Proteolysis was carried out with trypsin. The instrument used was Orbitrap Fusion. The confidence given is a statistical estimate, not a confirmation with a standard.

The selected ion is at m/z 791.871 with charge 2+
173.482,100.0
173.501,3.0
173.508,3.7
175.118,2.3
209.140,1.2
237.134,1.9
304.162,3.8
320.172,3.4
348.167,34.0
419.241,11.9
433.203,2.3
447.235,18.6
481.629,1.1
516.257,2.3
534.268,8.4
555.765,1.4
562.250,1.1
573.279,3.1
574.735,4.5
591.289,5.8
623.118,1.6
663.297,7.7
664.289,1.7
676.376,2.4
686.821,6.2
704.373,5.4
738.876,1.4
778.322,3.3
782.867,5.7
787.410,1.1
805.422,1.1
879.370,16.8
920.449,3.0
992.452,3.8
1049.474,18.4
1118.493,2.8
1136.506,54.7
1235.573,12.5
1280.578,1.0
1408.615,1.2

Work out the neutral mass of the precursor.
(m/z − 1.00728) × 2 = 1581.727 Da.

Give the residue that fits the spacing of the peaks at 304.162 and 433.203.
The gap is 129.041, which matches glutamate (E), residue mass 129.043.

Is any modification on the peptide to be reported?
Reportable modification: yes; cyclisation to pyroglutamate on the N-terminus.

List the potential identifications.
[-17.0265]-QVHVSGITDTEEER
Confidence in the match: very strong, 99%
Alternatives: none

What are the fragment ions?
175.118: y1 | 209.140: internal VH-CO | 237.134: internal VH | 304.162: y2 | 320.172: a3 | 348.167: b3 | 419.241: a4 | 433.203: y3 | 447.235: b4 | 516.257: b5-H2O | 534.268: b5 | 562.250: y4 | 573.279: b6-H2O | 591.289: b6 | 663.297: y5 | 676.376: a7 | 686.821: y12^2 | 704.373: b7 | 778.322: y6 | 782.867: precursor-H2O^2 | 787.410: b8-H2O | 805.422: b8 | 879.370: y7 | 920.449: b9 | 992.452: y8 | 1049.474: y9 | 1118.493: y10-H2O | 1136.506: y10 | 1235.573: y11 | 1408.615: b13

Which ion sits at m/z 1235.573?
The peak at m/z 1235.573 comes from y11, that is, the last 11 residues (VSGITDTEEER), charge 1+.

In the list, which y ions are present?
y1, y2, y3, y4, y5, y6, y7, y8, y9, y10, y11 and y12.

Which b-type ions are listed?
b3, b4, b5, b6, b7, b8, b9 and b13.

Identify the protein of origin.
Myomesin-1 (MYOM1, A0A480KXA1), residues 149 to 162; the same sequence is also encoded elsewhere (other genes: 2).